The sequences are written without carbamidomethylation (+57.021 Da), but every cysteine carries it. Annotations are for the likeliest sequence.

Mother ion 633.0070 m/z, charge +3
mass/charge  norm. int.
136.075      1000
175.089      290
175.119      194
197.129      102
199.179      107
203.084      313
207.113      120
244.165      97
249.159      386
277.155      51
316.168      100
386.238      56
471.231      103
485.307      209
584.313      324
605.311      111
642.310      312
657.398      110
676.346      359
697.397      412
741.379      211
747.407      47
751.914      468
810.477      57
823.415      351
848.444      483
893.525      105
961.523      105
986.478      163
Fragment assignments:
175.119	y(1) +R
605.311	y(5)
676.346	y(6) +A
823.415	y(7) +F
986.478	y(8) +Y
471.231	b(5)
584.313	b(6) +L
697.397	b(7) +I
810.477	b(8) +L
893.525	b(9)-H2O
175.089	int. AM-CO
203.084	int. AM
136.075	imm Y
Plausible peptides: {"RAGADLILTYFAMDLAR": "99%"}
Monoisotopic mass: 1895.9928 Da
Precursor mass error: +3.4 ppm
Intensity explained: 56%
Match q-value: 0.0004
From protein: Delta-aminolevulinic acid dehydratase (hemB, Q88IT6)
Position in protein: 305-321
Species: Pseudomonas putida
Precursor neutral mass: 1895.999 Da
Order taken from the database: R1-D5, M13-A16

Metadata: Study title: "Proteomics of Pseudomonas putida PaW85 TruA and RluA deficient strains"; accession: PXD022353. The sample was prepared from Pseudomonas putida KT2440. Recorded for this sample: strain: PaW85 (KT2440 isogenic); material: whole cells; genotype: rluA deletion; medium: M9 glucose + casamino acids; time: mid-log phase. The protease used was trypsin. These spectra were measured on LTQ Orbitrap XL.